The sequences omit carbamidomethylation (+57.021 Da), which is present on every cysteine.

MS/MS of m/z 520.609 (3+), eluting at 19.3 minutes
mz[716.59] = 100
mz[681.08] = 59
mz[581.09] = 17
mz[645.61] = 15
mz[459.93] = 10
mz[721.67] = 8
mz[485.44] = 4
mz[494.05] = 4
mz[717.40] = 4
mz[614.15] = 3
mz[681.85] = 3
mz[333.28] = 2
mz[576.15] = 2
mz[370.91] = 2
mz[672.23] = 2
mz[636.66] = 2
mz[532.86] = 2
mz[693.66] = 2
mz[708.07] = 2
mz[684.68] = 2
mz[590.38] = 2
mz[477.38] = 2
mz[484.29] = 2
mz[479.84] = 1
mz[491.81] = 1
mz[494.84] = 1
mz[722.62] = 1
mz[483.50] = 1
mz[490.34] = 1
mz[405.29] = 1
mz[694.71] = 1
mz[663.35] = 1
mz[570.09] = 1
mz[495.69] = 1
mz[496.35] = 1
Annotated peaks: y3 = 333.28, y8 2+ = 459.93, y10 2+ = 581.09, y11 2+ = 645.61, y12 2+ = 681.08, y13 2+ = 716.59
Match: KAAELETARQESAR
Assignment confidence: firm
Chemical formula: C63H110N22O24
Share of listed intensity explained: 77%
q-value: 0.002

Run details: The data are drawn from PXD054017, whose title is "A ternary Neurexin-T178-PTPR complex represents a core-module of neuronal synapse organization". The study's record names Mus musculus and Rattus norvegicus. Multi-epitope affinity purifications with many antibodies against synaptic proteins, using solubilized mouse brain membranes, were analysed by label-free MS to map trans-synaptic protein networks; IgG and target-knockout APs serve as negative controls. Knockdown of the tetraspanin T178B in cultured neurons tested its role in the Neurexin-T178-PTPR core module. The sample: material: brain membrane fraction; treatment: affinity purification with anti-RTN4R; method: Orbitrap Elite, CID top10. Cleavage enzyme: trypsin. MS2 resolution: low (0.5 m/z tolerance).